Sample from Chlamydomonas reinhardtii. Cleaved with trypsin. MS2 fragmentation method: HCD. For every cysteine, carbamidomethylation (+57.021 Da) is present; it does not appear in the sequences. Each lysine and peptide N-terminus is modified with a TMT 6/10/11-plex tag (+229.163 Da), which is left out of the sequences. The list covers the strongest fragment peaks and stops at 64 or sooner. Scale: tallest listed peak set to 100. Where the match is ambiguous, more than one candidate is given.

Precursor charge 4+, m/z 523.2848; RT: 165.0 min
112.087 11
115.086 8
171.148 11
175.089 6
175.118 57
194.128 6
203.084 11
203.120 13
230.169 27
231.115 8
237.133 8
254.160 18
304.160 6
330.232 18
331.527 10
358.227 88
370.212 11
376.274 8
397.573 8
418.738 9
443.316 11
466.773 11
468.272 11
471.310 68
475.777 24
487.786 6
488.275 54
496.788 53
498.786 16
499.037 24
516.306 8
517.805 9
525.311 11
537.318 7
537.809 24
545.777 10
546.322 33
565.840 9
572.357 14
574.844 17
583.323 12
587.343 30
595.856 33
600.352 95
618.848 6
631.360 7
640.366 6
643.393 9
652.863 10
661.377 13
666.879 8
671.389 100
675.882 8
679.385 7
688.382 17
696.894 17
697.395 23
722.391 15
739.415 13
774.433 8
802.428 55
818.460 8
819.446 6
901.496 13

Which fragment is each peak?
175.118: y1
304.160: y2
545.777: y8(2+)
358.227: b1
471.310: b2
600.352: b3
671.389: b4
802.428: b5
901.496: b6
675.882: b10(2+)
739.415: y6-H3PO4
370.212: y6-H3PO4(2+)
496.788: y8-H3PO4(2+)
546.322: y9-H3PO4(2+)
595.856: y10-H3PO4(2+)
661.377: y11-H3PO4(2+)
696.894: y12-H3PO4(2+)
583.323: b3-NH3
618.848: b9-NH3(2+)
666.879: b10-H2O(2+)
330.232: a1
443.316: a2
572.357: a3
643.393: a4
774.433: a5
498.786: precursor-H3PO4(4+)
175.089: int AM-CO
203.084: int AM
203.120: int MV-CO
231.115: int MV
254.160: int PR
112.087: immonium R-NH3
230.169: intact tag
499.037: precursor-H3PO4(4+) M+1
697.395: y12-H3PO4(2+) M+1

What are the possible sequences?
#1 QLEAMVVPRPIS[Phospho]RER, high

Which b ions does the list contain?
b1, b2, b3, b4, b5, b6 and b10.

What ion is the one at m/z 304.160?
m/z 304.160, ion y2, the last 2 residues (ER), charge 1+.

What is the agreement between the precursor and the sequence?
Expected m/z 523.2840; deviation +1.5 ppm.